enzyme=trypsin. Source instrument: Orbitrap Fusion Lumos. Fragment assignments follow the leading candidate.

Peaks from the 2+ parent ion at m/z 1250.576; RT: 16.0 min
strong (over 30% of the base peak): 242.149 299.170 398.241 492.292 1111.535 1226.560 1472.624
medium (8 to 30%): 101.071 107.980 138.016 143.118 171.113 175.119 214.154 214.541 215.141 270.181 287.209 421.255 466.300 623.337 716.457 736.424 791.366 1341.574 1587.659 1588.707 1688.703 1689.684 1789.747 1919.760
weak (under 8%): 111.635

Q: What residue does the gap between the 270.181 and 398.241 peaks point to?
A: Between the peaks lies a gap of 128.060, matching glutamine (Q), for which the residue mass is 128.059.

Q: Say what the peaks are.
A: 175.119 y1, 421.255 y3, 492.292 y4, 623.337 y5, 736.424 y6, 1111.535 y9, 1226.560 y10, 1341.574 y11, 1472.624 y12, 1587.659 y13, 1688.703 y14, 1789.747 y15, 270.181 b3, 398.241 b4, 143.118 GI-CO internal, 171.113 GI internal, 214.154 IQ-CO internal, 242.149 IQ internal, 299.170 GIQ internal, 101.071 imm Q

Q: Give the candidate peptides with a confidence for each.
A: VGIQLAETTDMDDC[+57.0215]SQLMAFVR
Probability correct: 0.99

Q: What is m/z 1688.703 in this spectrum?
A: The peak at m/z 1688.703 comes from y14, that is, the last 14 residues (TDMDDCSQLMAFVR), charge 1+.